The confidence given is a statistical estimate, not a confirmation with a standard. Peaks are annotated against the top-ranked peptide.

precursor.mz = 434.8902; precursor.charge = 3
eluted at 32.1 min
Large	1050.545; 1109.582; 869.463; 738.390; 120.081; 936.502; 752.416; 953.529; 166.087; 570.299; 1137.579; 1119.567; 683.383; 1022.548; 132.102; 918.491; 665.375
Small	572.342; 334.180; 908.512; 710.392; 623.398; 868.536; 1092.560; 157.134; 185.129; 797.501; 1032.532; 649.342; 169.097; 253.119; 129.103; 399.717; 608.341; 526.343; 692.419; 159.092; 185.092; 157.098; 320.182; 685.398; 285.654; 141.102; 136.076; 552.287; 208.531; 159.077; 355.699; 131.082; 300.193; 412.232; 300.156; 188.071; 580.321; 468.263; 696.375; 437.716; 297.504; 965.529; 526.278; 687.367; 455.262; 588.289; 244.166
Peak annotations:
  166.087 y1
  253.119 y2
  752.416 b7
  936.502 b9
  1050.545 b10
  1137.579 b11
  918.491 b9-H2O
  1032.532 b10-H2O
  1119.567 b11-H2O
  908.512 a9
  1022.548 a10
  1109.582 a11
  120.081 imm. F
Likeliest peptide: RPRSPTGPSNSF
Conf.: probable, 90%
Other candidates: none found
PTMs: none
Chemical formula: C55H87N19O18
Calculated mass: 1301.6476 Da
Mass error: +0.9 ppm
Backbone bonds with an ion: 4 of 11
Organism: Homo sapiens
Measured neutral mass: 1301.649 Da

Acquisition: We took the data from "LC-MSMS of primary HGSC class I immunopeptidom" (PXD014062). The sample under study is from Homo sapiens. Experimental condition: material: ovarian tumor tissue; clinical group: high-grade serous ovarian carcinoma; extract: MHC class I immunoprecipitated peptides (W6/32). Undigested sample; no protease applied. The data come from Q Exactive HF.